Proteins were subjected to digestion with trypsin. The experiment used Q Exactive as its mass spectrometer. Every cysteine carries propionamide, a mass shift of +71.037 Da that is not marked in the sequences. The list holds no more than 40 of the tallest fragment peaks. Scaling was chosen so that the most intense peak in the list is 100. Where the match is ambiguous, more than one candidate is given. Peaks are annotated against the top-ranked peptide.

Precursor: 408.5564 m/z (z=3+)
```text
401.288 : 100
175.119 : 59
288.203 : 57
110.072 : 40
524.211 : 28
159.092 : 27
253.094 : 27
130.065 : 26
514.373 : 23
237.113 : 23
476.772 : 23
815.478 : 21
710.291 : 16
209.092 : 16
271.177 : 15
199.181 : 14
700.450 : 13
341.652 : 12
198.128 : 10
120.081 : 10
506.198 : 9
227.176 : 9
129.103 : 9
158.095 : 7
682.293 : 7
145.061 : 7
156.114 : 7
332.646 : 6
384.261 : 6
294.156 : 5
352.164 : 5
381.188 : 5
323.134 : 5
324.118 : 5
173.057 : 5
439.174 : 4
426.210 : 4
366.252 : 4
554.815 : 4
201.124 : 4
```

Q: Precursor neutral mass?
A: 1222.647 Da; that is (m/z − 1.00728) times 3.

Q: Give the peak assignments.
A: {"y1": 175.119, "y2": 288.203, "y3": 401.288, "y4": 514.373, "y5": 700.450, "y6": 815.478, "y7²⁺": 476.772, "y9²⁺": 554.815, "b2": 173.057, "b5": 524.211, "b6": 710.291, "y1-NH3": 158.095, "y2-NH3": 271.177, "y3-NH3": 384.261, "b5-H2O": 506.198, "a2": 145.061, "a6": 682.293, "int. LL-CO": 199.181, "int. LL": 227.176, "int. HD": 253.094, "int. GVH": 294.156, "int. VHD": 352.164, "int. HDW": 439.174, "Imm-H": 110.072, "Imm-W": 159.092}

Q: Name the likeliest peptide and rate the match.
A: N[+0.9840]GVHDWLLLR - 0.99

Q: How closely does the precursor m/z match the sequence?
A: m/z calculated: 408.5559. Resulting error: +1.2 ppm.

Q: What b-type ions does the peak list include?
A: b2, b5 and b6.

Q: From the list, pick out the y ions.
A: y1, y2, y3, y4, y5, y6, y7 and y9.

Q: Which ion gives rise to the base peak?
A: The peak at m/z 401.288 is assigned to y3, which represents the last 3 residues (LLR), charge 1+.